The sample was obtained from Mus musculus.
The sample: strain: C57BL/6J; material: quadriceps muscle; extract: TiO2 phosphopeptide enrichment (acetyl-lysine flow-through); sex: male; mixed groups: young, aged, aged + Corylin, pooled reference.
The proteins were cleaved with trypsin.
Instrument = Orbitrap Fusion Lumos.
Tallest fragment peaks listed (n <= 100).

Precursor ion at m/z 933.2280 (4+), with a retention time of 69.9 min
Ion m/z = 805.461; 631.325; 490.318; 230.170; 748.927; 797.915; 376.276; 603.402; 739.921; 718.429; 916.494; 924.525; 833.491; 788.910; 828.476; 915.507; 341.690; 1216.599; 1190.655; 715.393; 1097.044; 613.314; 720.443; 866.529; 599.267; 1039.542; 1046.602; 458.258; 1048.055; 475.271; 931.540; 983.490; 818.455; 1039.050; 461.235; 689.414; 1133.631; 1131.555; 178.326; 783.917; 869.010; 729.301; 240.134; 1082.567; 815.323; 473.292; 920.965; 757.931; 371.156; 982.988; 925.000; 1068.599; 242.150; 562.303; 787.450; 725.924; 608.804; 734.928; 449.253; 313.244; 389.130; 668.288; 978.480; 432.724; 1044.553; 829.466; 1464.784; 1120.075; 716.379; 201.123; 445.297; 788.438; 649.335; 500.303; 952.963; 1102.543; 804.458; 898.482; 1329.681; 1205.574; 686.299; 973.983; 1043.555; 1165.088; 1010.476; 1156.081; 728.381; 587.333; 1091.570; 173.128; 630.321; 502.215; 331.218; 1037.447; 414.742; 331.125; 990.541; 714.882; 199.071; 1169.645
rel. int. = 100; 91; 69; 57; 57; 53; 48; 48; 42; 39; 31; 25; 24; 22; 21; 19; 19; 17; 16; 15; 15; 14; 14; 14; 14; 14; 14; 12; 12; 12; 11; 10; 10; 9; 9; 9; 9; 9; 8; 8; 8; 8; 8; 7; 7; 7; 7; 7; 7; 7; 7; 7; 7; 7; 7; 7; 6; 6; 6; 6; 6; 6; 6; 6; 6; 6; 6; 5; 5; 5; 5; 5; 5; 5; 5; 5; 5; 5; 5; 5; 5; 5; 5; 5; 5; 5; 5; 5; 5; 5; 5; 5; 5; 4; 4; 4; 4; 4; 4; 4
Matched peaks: y1 +K(tmt) = 376.28, y2 +N = 490.32, y4 +AQ = 689.41, y5 +E = 818.46, y6 +L = 931.54, y7 +H = 1068.60, y8 +T = 1169.65, b3 +(tmt)-AAQ = 500.30, b4 +S = 587.33, b5 +Q = 715.39, b6 +L = 828.48, b7 +S = 915.51, b8 +Q(deam) = 1044.55, b10 +GD = 1216.60, b11 +L = 1329.68, y2-NH3 = 473.29, b7-NH3 = 898.48, whole tag = 230.17
Candidates, best first:
  (tmt)-AAQSQLSQ(deam)GDLVVAIDGVNTDTM(ox)THLEAQNK(tmt), probability 0.95
Modified residues: a TMT 6/10/11-plex tag on the N-terminus, deamidation on Q8, oxidation on M23 and a TMT 6/10/11-plex tag on K31 | Monoisotopic mass: 3728.8933 Da | Error: -2.8 ppm | Share of listed intensity explained: 23% | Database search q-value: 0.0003 | Protein match: LIM domain-binding protein 3 (Ldb3, Q9JKS4) | Order not fixed by the main ion series: A1-Q3, G9-D10, V12-M23, A28-Q29